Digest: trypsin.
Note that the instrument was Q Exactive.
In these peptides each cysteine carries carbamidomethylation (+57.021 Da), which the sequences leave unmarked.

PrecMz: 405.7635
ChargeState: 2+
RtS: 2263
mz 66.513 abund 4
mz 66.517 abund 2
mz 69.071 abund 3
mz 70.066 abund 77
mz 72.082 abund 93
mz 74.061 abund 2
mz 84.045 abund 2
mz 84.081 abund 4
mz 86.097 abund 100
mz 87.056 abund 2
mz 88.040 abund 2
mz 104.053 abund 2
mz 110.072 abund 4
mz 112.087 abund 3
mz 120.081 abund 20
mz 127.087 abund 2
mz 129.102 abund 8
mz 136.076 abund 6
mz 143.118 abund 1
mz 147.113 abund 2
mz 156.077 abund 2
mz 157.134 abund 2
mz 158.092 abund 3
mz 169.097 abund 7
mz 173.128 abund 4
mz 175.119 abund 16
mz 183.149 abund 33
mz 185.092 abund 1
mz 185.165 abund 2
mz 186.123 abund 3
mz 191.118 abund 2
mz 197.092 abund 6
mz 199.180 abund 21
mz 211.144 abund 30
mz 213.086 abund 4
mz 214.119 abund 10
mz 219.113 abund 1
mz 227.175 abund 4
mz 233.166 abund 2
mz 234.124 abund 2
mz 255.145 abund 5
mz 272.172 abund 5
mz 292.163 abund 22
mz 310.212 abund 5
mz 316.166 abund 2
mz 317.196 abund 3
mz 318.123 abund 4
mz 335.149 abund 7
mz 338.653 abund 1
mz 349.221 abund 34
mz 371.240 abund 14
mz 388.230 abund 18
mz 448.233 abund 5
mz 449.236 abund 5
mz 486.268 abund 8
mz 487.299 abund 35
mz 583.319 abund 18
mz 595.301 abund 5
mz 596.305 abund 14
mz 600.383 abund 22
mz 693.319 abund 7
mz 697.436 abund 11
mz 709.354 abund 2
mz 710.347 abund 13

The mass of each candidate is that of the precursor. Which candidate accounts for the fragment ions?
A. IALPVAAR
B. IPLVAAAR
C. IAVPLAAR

Option: B; peptide: IPLVAAAR.

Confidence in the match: very high
Marked peaks:
mz,ion
175.119,y1 +R
317.196,y3 +AA
388.230,y4 +A
487.299,y5 +V
600.383,y6 +L
697.436,y7 +P
349.221,y7++
211.144,b2 +IP
158.092,y1-NH3
183.149,a2
214.119,int(AAA)
310.212,int(PLV)
70.066,immonium P
72.082,immonium V
86.097,immonium L/I
112.087,immonium R-NH3